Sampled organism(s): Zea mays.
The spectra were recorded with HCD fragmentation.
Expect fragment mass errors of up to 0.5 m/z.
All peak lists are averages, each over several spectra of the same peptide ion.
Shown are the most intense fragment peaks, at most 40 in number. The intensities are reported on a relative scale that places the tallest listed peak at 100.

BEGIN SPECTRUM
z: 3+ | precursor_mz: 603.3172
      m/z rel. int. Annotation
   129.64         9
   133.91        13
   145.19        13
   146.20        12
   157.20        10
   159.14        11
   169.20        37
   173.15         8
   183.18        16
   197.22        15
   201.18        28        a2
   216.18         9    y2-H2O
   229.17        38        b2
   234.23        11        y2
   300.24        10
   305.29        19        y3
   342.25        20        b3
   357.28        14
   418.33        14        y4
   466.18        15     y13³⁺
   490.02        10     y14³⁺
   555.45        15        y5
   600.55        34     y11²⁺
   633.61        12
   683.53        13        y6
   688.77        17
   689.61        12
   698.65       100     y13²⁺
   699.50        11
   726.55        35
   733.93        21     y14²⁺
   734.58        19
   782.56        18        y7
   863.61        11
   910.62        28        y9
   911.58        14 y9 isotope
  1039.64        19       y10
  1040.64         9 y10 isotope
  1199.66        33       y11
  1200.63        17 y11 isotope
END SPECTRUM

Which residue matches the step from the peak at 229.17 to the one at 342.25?
The match is leucine or isoleucine (L/I): gap 113.08, residue mass 113.08.

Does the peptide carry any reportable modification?
Yes. On the peptide: carbamidomethylation on C7.

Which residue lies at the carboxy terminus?
K, that is, lysine.

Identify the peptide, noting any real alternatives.
  IDIAPVC[Carbamidomethyl]EGAVQHIASK	0.99